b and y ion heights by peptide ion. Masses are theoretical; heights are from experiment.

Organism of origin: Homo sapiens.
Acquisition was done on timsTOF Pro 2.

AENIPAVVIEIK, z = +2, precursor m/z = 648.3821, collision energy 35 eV
- 260.197|272 = y2
- 315.130|844 = b3
- 525.267|173 = b5
- 601.392|213 = y5
- 700.460|318 = y6
- 868.550|999 = y8
- 981.634|164 = y9
- 1095.677|186 = y10

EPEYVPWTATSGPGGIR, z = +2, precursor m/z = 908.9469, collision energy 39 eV
- 345.224|250 = y3
- 356.145|423 = b3
- 499.299|239 = y5
- 519.209|630 = b4
- 556.320|223 = y6
- 618.277|858 = b5
- 643.352|71 = y7
- 715.330|255 = b6
- 744.400|179 = y8
- 815.437|451 = y9
- 916.485|304 = y10
- 1102.564|147 = y11
- 1174.542|342 = b10
- 1199.617|999 = y12
- 1261.573|125 = b11

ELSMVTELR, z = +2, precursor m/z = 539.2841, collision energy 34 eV
- 288.203|943 = y2
- 417.246|595 = y3
- 518.293|573 = y4
- 617.362|819 = y5
- 748.402|449 = y6
- 835.434|999 = y7
- 948.518|314 = y8

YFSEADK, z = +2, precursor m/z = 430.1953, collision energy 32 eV
- 262.140|999 = y2
- 333.177|311 = y3
- 462.219|614 = y4
- 549.251|659 = y5
- 696.320|444 = y6
- 713.278|333 = b6

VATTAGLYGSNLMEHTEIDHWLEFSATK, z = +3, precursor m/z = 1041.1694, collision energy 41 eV
- 272.160|250 = b3
- 444.245|285 = b5
- 614.351|419 = b7
- 777.414|473 = b8
- 834.436|446 = b9
- 857.415|767 = y14++
- 921.936|535 = y15++
- 944.959|482 = b18++
- 981.504|624 = y8
- 987.457|410 = y16++
- 1035.510|482 = b11
- 1164.042|428 = b21++
- 1173.047|999 = y20++
- 1254.579|384 = y21++
- 1311.121|437 = y22++
- 1339.631|473 = y23++
- 1375.150|357 = y24++
- 1402.155|482 = b25++

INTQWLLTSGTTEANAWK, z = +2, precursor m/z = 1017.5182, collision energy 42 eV
- 329.182|455 = b3
- 333.192|122 = y2
- 404.229|272 = y3
- 457.241|322 = b4
- 518.272|254 = y4
- 589.309|412 = y5
- 643.320|999 = b5
- 718.352|150 = y6
- 756.404|265 = b6
- 819.400|175 = y7
- 869.488|548 = b7
- 920.447|161 = y8
- 970.536|297 = b8
- 977.469|530 = y9
- 1057.568|64 = b9
- 1064.501|100 = y10
- 1165.548|351 = y11
- 1278.632|315 = y12
- 1316.684|311 = b12
- 1391.717|43 = y13
- 1516.764|39 = b14
- 1577.796|197 = y14

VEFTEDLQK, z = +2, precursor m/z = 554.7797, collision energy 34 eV
- 275.171|999 = y2
- 388.255|571 = y3
- 503.282|546 = y4
- 606.277|512 = b5
- 632.325|260 = y5
- 733.373|520 = y6
- 880.441|814 = y7
- 1009.484|428 = y8

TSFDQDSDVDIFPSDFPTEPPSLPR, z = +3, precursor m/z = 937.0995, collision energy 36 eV
- 333.700|754 = y6++
- 385.256|367 = y3
- 472.288|459 = y4
- 497.272|999 = y9++
- 570.806|744 = y10++
- 579.241|591 = b5
- 666.393|815 = y6
- 720.362|938 = y13++
- 781.300|642 = b7
- 793.896|877 = y14++
- 795.436|224 = y7
- 896.327|306 = b8
- 896.484|387 = y8
- 907.952|448 = y16++
- 993.536|612 = y9
- 995.395|418 = b9
- 1110.422|459 = b10
- 1116.029|194 = y20++
- 1140.605|92 = y10
- 1223.506|530 = b11
- 1255.632|530 = y11
- 1342.664|398 = y12
- 1370.575|601 = b12
- 1439.717|387 = y13